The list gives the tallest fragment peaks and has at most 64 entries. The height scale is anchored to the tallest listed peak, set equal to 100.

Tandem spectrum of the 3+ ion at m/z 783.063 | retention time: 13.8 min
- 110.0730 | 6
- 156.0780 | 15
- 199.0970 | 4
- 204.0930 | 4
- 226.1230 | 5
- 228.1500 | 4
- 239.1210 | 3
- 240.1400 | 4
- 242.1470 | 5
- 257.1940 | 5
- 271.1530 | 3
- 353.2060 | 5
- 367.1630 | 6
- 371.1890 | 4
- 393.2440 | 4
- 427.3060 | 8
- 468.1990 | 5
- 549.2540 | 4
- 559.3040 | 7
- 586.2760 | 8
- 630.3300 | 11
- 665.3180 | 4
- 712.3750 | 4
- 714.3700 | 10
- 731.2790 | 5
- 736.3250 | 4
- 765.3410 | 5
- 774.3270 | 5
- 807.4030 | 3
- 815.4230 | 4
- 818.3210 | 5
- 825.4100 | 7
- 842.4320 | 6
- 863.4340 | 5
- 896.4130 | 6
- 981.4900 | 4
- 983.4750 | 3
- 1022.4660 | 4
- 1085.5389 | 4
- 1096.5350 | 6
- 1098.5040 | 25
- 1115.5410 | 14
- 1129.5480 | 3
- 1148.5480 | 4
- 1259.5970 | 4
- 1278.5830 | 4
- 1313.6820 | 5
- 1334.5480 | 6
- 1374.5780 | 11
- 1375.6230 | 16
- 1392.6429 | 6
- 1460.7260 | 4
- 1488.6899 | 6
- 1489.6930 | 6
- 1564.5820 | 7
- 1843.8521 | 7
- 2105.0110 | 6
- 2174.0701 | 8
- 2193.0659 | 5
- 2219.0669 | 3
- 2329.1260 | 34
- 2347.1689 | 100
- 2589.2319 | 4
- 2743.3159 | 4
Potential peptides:
* QLEDGRTLSDYNIQKESTLH - 99%
Mods: none
Matched intensity: 31%
Bond coverage: 10 of 19
Measured neutral mass: 2346.167 Da
Labelled peaks:
156.0780	y1
586.2760	y5
714.3700	y6
842.4320	y7
2219.0669	y19
242.1470	b2
371.1890	b3
1115.5410	b10
1278.5830	b11
1392.6429	b12
1096.5350	b19++
825.4100	y7-NH3
665.3180	y11-H2O++
468.1990	b4-H2O
983.4750	b9-NH3
1098.5040	b10-NH3
549.2540	b10-H2O++
1488.6899	b13-NH3
2174.0701	b19-H2O
110.0730	imm(H)
1489.6930	b13-NH3 13C

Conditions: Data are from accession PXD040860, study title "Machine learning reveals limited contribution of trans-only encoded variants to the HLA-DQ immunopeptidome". Material from Homo sapiens was analysed. Recorded for this sample: run type: fraction series; strain: IHW09084; material: HLA-homozygous B lymphoblastoid cells; medium: RPMI with 15% fetal bovine serum and sodium pyruvate; extract: HLA-DQ-bound peptides (SPVL3 antibody affinity eluate); fraction: RP-HPLC fraction 19. Undigested sample; no protease applied. MS/MS acquired on TripleTOF 5600.